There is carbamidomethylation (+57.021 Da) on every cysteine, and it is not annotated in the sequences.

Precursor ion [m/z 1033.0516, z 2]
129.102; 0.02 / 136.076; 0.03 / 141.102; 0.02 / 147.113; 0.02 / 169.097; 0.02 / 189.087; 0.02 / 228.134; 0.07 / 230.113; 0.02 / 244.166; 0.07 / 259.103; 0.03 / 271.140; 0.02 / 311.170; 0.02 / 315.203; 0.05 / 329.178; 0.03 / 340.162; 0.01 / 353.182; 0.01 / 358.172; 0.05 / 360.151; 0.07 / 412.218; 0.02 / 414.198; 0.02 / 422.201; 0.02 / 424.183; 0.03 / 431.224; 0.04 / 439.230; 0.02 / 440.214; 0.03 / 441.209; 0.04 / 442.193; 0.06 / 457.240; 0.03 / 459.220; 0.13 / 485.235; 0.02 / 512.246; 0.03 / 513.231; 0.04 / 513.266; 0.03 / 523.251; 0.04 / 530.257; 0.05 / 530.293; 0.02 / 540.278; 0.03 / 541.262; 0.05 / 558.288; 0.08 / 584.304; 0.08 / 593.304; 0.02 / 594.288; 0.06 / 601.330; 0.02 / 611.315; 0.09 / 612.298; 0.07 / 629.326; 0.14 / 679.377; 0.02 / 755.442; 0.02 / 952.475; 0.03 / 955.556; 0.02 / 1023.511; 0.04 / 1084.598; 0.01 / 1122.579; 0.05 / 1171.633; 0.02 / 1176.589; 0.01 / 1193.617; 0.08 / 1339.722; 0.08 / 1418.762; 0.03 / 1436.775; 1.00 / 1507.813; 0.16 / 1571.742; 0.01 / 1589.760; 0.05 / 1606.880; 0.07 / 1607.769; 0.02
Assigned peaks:
147.11  y1 +K
244.17  y2 +P
315.20  y3 +A
755.44  y8
955.56  y10 +SL
1084.60  y11 +E
1171.63  y12 +S
1339.72  y14 +PA
1436.78  y15 +P
1507.81  y16 +A
1606.88  y17 +V
189.09  b2 +TS
360.15  b4 +GN
459.22  b5 +V
558.29  b6 +V
629.33  b7 +A
129.10  y1-H2O
1418.76  y15-H2O
441.21  b5-H2O
442.19  b5-NH3
540.28  b6-H2O
541.26  b6-NH3
611.32  b7-H2O
612.30  b7-NH3
431.22  a5
530.29  a6
601.33  a7
141.10  int. AP-CO
169.10  int. AP
259.10  int. SGN
271.14  int. GNV
353.18  int. PPAS
358.17  int. SGNV
Candidate: TSGNVVAPPASESLGNVAVAPK
Assignment confidence: 99%
Theoretical neutral mass: 2064.0851 Da; Precursor error: +1.7 ppm; Bonds covered: 13 of 21; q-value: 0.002

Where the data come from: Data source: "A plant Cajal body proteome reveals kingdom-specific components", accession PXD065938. The specimen is from Nicotiana benthamiana. Sample conditions: material: leaf; extract: streptavidin-enriched biotinylated proteins; treatment: biotin labelling; method: Q Exactive HF, top7; pooled peak list. Proteolytic enzyme: trypsin. Fragment m/z values are singly charged equivalents where a charge could be assigned, and as recorded otherwise.